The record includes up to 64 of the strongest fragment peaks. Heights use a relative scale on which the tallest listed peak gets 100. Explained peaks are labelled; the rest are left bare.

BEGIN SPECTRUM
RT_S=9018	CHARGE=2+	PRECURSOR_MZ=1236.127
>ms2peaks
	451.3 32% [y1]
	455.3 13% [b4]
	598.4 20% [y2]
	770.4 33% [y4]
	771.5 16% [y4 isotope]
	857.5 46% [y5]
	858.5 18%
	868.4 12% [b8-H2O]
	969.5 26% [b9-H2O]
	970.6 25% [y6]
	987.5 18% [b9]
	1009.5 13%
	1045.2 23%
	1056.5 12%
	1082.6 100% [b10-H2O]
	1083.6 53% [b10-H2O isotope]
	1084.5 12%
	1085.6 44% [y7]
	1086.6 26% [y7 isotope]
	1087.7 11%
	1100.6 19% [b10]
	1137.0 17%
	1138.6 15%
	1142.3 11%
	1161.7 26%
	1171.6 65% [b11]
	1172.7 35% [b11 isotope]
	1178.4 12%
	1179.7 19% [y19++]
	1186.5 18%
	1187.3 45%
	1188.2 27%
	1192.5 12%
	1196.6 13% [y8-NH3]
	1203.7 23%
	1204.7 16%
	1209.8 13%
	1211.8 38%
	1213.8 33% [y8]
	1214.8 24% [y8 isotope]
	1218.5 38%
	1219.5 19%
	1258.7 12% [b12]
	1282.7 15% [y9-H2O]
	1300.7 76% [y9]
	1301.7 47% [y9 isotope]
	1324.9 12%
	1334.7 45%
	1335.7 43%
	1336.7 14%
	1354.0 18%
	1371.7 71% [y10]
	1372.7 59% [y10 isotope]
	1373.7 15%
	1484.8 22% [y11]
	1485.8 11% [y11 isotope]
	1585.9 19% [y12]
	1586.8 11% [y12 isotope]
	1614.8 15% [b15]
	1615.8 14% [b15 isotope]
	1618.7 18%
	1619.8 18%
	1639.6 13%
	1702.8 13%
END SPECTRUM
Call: [+42.0106]-ADILSQSETLASQDLSGDFK[+304.2071], probability 0.99
Calculated monoisotopic mass: 2470.2400 Da; Explained intensity: 62%; Bond coverage: 13 of 19; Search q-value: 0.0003; Protein's organism: Homo sapiens; Measured neutral mass: 2470.239 Da

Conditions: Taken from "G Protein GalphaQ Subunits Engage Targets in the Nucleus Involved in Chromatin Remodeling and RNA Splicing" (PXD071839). The sample was obtained from Homo sapiens. Experimental condition: strain: HEK293A; material: cells; extract: streptavidin pulldown of biotinylated proteins; multiplexed conditions: Galphaq(Q209L)-TurboID, Galphaq(wild type)-TurboID, TurboID-CaaX control. Digestion protease: trypsin. The peptide ions were fragmented by CID; the mass spectrometer was Orbitrap Fusion. Fragment tolerance: 0.5 m/z.